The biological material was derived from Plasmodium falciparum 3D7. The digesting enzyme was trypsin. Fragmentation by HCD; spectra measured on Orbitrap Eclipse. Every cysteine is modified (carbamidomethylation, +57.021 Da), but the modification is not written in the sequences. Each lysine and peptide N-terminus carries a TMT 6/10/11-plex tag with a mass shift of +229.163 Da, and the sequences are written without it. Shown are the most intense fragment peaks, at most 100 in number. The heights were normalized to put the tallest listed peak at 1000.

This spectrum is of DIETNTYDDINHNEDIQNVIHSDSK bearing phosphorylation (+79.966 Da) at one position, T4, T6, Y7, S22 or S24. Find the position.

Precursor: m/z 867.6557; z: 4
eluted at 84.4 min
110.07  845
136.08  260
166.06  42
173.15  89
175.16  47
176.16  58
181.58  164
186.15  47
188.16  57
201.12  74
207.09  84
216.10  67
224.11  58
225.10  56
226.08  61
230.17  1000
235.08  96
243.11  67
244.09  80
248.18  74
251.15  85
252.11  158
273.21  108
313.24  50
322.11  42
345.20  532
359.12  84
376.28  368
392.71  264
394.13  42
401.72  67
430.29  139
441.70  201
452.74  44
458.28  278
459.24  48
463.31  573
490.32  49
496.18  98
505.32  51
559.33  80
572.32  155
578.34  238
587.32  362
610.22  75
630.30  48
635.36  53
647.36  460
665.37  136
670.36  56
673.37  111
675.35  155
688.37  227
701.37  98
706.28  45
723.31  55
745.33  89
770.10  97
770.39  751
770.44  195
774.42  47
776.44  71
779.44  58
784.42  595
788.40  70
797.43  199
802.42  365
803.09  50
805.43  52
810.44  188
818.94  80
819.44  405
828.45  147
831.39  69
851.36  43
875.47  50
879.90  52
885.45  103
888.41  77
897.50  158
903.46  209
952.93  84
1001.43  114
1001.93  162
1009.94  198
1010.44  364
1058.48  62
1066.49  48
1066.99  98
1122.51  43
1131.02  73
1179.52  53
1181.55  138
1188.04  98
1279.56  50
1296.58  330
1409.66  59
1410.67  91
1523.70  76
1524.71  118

Placement on S22 fits y2 at 463.31 and y3 at 578.34; placement on S24 does not. Supporting ion data: y5 2+ at 441.70, b15 2+ at 1009.94 and b9 at 1296.58. Fit: S22, not Y7. ion(s): y5 2+ at 441.70, b6 at 903.46 and b9 at 1296.58 | fits: S22 | does not fit: T6. The modification is assigned to S22: DIETNTYDDINHNEDIQNVIHS[+79.9663]DSK.

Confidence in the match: confident
Assignments: 110.07 = imm. H | 136.08 = imm. Y | 216.10 = TN internal | 224.11 = NH-CO internal | 226.08 = NE-H2O internal | 230.17 = cleaved tag | 243.11 = QN internal | 244.09 = NE internal | 251.15 = IH internal | 252.11 = NH internal | 345.20 = b1 | 359.12 = NED internal | 376.28 = y1 | 392.71 = y5-H3PO4 2+ | 394.13 = YDD internal | 430.29 = a2 | 441.70 = y5 2+ | 458.28 = b2 | 463.31 = y2 | 496.18 = HNED internal | 559.33 = a3 | 578.34 = y3 | 587.32 = b3 | 647.36 = y4-H3PO4 | 670.36 = b4-H2O | 688.37 = b4 | 745.33 = y4 | 774.42 = a5 | 802.42 = b5 | 875.47 = a6 | 885.45 = b6-H2O | 897.50 = y6-H3PO4 | 903.46 = b6 | 1001.43 = b15-NH3 2+ | 1001.93 = b15-NH3 2+ iso1 | 1009.94 = b15 2+ | 1010.44 = b15 2+ iso1 | 1066.49 = b16 2+ | 1066.99 = b16 2+ iso1 | 1181.55 = b8 | 1279.56 = b9-NH3 | 1296.58 = b9 | 1409.66 = b10 | 1410.67 = b10 iso1 | 1523.70 = b11 | 1524.71 = b11 iso1